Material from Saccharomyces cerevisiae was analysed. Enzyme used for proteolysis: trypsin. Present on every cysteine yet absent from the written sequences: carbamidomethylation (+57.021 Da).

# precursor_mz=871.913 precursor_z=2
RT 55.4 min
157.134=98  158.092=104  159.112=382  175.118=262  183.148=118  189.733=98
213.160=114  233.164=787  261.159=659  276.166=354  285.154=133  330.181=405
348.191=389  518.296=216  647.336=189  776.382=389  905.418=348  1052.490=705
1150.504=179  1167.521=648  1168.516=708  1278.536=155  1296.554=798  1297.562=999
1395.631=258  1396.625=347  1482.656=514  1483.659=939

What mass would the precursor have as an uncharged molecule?
1741.811 Da, calculated as (m/z − 1.00728) × 2.

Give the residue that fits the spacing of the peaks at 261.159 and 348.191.
A gap of 87.032 fits serine (S), residue mass 87.032.

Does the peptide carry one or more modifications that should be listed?
No.

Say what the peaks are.
175.118 y1; 276.166 y2; 518.296 y4; 647.336 y5; 776.382 y6; 905.418 y7; 1052.490 y8; 1167.521 y9; 1296.554 y10; 1395.631 y11; 1482.656 y12; 261.159 b2; 348.191 b3; 158.092 y1-NH3; 1150.504 y9-NH3; 1278.536 y10-H2O; 330.181 b3-H2O; 233.164 a2; 1168.516 y9 13C; 1297.562 y10 13C; 1396.625 y11 13C

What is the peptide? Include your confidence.
LFSVEDFEEELETR [almost certain, 99%]

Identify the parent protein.
Vacuolar protein sorting-associated protein 41 (VPS41, P38959), residues 640 to 653.